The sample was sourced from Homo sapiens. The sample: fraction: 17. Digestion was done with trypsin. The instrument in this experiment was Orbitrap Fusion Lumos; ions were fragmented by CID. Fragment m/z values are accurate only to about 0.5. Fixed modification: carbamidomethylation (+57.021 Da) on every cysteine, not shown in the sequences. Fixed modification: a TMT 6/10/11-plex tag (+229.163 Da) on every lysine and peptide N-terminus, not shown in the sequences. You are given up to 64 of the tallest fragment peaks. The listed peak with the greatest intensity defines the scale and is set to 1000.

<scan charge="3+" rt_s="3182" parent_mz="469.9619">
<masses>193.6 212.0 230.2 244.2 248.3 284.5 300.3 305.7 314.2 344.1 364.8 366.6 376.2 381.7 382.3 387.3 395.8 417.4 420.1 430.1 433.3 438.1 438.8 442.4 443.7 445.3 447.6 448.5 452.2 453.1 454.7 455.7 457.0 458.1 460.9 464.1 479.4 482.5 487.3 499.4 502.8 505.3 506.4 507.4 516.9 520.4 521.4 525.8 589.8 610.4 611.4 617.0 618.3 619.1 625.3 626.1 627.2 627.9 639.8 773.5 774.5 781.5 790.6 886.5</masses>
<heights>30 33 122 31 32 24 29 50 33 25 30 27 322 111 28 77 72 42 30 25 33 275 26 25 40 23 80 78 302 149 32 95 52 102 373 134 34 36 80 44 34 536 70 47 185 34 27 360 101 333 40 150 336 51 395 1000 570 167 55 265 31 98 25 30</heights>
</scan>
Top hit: RLQYLEK [high, 99%]
Elemental formula: C59[13C]8H112N14[15N]2O16
Intensity explained: 37%
Bond coverage: 5 of 6
Source protein: Schlafen family member 5 (SLFN5, Q08AF3)
Residues: 180-186
Organism: Homo sapiens
Precursor neutral mass: 1406.864 Da
Stretches of unproven order: R1-L2
Peak annotations: y2 = 505.3 | y3 = 618.3 | b3-NH3 = 610.4 | y1 = 376.2 | b5++ = 452.2 | b4-NH3 = 773.5 | b6++ = 516.9 | precursor-H2O+++ = 464.1 | y4 = 781.5 | y5++ = 455.7 | y2-H2O = 487.3 | b4++ = 395.8 | y2 13C = 506.4 | b2 = 499.4 | b3-NH3 13C = 611.4 | b4-NH3 13C = 774.5 | b4 = 790.6